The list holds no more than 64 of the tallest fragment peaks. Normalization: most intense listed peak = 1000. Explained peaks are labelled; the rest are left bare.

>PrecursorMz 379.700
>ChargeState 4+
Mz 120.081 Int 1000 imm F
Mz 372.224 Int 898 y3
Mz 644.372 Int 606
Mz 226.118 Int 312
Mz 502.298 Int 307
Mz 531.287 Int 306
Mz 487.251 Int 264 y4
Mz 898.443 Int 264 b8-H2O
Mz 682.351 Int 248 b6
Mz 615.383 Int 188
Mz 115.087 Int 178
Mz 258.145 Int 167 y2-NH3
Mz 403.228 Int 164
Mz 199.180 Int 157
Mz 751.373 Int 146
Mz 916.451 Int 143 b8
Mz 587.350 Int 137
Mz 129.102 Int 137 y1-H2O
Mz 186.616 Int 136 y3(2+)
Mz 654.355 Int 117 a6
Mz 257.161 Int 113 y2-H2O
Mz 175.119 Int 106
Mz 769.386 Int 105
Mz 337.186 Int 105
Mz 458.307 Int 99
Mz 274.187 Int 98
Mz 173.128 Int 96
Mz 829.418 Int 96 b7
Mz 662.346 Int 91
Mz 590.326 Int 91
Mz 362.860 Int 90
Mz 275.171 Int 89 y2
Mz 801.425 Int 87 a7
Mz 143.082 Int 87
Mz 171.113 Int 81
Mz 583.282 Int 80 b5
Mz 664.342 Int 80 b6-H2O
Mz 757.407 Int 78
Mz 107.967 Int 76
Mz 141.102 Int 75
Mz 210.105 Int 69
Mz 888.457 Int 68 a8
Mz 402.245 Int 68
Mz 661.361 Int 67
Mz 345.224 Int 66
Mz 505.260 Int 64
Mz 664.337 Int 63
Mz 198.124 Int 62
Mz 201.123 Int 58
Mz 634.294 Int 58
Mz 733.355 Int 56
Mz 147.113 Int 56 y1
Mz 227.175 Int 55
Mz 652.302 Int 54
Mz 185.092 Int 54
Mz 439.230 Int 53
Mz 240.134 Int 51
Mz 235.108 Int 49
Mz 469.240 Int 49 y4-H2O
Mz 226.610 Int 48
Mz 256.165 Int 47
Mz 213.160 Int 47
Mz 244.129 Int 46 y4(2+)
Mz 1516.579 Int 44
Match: KHDTTVFSIDPQK 0.99
PTMs: none | Intensity explained: 46% | Bond coverage: 8 of 12 | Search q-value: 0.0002 | From protein: ABC efflux transporter, FtsX-domain permease protein (NVIE_028560, A0A060HPR4) | Position in protein: 120-132 | Observed mass: 1514.771 Da | Residues the ladder does not order: K1-T5

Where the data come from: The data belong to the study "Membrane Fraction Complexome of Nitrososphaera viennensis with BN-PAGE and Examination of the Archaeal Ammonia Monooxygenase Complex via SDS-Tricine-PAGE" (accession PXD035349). The sample was sourced from Nitrososphaera viennensis EN76. Recorded for this sample: strain: EN76; material: membrane fraction; medium: freshwater medium with ammonium chloride and pyruvate; setting: continuous bioreactor culture; extract: n-dodecyl-beta-D-maltoside solubilised membrane proteins, gel bands. Cleavage enzyme: trypsin. Instrument | Q Exactive HF. Charge deconvolution was applied to those fragments whose charge was readable.